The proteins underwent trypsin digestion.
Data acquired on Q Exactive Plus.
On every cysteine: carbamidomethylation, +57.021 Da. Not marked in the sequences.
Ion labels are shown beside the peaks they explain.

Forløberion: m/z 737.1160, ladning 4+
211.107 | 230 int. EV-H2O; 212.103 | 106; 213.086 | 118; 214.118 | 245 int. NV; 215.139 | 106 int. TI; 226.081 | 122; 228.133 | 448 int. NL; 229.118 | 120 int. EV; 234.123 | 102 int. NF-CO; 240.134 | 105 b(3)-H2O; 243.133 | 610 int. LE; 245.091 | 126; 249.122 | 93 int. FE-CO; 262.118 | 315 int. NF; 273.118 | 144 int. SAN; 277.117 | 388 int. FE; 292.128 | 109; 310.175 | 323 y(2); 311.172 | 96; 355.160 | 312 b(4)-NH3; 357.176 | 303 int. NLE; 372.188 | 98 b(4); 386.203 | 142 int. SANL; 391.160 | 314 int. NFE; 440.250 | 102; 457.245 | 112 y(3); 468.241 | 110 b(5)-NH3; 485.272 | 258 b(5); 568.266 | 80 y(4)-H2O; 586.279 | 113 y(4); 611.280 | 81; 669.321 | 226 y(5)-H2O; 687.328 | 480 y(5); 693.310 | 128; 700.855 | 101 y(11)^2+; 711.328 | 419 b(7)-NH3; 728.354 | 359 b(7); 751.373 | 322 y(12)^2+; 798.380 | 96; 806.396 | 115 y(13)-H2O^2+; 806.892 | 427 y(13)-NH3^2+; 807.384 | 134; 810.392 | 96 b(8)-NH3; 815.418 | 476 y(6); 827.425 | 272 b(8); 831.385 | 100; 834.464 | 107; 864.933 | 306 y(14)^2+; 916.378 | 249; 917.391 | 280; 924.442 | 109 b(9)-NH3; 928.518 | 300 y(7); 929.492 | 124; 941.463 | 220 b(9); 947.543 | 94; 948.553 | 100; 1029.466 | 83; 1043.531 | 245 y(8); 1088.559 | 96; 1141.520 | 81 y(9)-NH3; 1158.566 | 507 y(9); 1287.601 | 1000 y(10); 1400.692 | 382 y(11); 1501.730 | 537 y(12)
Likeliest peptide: VSANLENVNFEVQTIEDDLKTEFYK
Certainty: very strong, 99%
Mods: none
Elemental formula: C131H201N31O46
Precursor mass error: +0.2 ppm
Intensity explained: 83%
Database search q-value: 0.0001
Order taken from the database: V1-N4, E6-N7, F10-E11, V12-Q13, Y24-K25